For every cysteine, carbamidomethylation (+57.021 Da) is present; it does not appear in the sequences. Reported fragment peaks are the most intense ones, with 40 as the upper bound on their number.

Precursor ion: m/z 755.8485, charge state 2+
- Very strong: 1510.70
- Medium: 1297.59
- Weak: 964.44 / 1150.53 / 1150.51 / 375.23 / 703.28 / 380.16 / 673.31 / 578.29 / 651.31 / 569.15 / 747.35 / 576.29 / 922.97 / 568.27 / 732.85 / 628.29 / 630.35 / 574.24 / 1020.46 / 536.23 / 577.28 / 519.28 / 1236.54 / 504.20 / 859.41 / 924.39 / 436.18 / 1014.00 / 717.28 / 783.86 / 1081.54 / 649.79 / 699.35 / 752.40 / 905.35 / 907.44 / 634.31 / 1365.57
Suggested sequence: NVFWSHYSDVEK
Match confidence: fairly high
Could also be: none
Chemical formula: C70H95N17O21 | Calculated monoisotopic mass: 1509.6888 Da | Precursor error: -4.2 ppm | Share of listed intensity explained: 59% | Cleavages seen: 5 of 11 | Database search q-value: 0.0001 | From protein: beta-glucosidase (SAMN05444388_11717, A0A1M5VEF9) | Observed mass: 1509.682 Da
Assignments: 375.23 is y3, 577.28 is y5, 964.44 is y8, 1150.51 is y9, 1297.59 is y10, 1510.70 is prec

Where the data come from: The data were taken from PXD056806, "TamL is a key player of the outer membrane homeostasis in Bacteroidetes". The sample was obtained from Flavobacterium johnsoniae. Recorded for this sample: medium: CYE medium. Proteins were subjected to digestion with trypsin. What were the spectra measured on? timsTOF Pro.